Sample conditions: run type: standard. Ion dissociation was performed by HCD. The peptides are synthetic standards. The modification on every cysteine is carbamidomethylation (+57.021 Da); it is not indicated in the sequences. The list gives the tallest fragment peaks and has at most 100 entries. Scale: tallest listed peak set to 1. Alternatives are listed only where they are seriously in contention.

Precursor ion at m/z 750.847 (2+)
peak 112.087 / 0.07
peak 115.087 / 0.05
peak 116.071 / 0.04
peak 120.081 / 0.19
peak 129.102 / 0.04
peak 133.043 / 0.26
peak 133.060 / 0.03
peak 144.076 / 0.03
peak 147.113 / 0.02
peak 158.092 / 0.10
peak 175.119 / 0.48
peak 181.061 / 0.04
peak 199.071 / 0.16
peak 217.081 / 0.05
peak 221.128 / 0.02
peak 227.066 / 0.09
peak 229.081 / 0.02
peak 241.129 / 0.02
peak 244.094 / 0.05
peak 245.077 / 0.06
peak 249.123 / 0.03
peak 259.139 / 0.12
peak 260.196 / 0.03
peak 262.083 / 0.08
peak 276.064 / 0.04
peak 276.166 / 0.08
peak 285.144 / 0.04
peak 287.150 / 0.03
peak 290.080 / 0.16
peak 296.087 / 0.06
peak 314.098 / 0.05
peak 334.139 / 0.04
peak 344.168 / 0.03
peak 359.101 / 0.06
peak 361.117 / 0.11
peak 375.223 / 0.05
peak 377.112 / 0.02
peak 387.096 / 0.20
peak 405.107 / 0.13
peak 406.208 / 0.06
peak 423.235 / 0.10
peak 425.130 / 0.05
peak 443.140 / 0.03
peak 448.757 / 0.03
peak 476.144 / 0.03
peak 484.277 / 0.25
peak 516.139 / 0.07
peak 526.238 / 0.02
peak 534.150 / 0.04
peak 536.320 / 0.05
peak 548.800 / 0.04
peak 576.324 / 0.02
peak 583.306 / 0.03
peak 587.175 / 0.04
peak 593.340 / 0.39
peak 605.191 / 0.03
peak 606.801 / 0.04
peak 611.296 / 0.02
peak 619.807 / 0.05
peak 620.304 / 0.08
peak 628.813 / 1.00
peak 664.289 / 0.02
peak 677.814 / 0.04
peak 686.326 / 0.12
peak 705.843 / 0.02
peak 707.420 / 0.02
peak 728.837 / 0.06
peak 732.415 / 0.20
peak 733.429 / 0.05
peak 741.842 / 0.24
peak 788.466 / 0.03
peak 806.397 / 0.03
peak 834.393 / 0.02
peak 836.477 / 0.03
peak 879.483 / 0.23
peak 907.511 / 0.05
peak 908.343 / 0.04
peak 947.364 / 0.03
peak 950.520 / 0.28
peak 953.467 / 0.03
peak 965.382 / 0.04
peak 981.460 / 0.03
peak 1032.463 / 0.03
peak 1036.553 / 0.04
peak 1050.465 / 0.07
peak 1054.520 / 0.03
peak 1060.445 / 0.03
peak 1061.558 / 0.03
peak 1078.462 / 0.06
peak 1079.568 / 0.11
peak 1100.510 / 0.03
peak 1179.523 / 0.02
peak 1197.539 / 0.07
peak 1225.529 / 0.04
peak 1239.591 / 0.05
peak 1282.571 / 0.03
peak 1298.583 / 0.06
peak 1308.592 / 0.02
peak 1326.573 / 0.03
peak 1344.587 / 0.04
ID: EDCEAFRGLFTR, 0.99
Calculated monoisotopic mass: 1499.6827 Da; Matched intensity: 78%; Backbone bonds with an ion: 11 of 11; Order taken from the database: none
Ion assignments: 112.09: Imm-R-NH3; 120.08: Imm-F; 133.04: Imm-C(cam); 158.09: y1-NH3; 175.12: y1; 217.08: a2; 221.13: internal FT-CO; 227.07: b2-H2O; 245.08: b2; 249.12: internal FT; 259.14: y2-NH3; 262.08: internal CE-CO; 276.06: internal DC; 276.17: y2; 290.08: internal CE; 361.12: internal CEA; 375.22: y6(2+); 377.11: a3; 387.10: b3-H2O; 405.11: b3; 406.21: y3-NH3; 423.24: y3; 448.76: y7(2+); 476.14: internal DCEA; 484.28: y8(2+); 516.14: b4-H2O; 534.15: b4; 536.32: y4; 548.80: y9(2+); 587.18: b5-H2O; 593.34: y5; 605.19: b5; 619.81: y10-H2O(2+); 620.30: y10-NH3(2+); 628.81: y10(2+); 677.81: y11-NH3(2+); 686.33: y11(2+); 732.42: y6-NH3; 741.84: precursor-H2O(2+); 879.48: y7-NH3; 947.36: b8-H2O; 950.52: y8-NH3; 965.38: b8; 1050.47: a9; 1060.45: b9-H2O; 1078.46: b9; 1079.57: y9-NH3; 1197.54: a10; 1225.53: b10; 1239.59: y10-NH3; 1298.58: a11; 1326.57: b11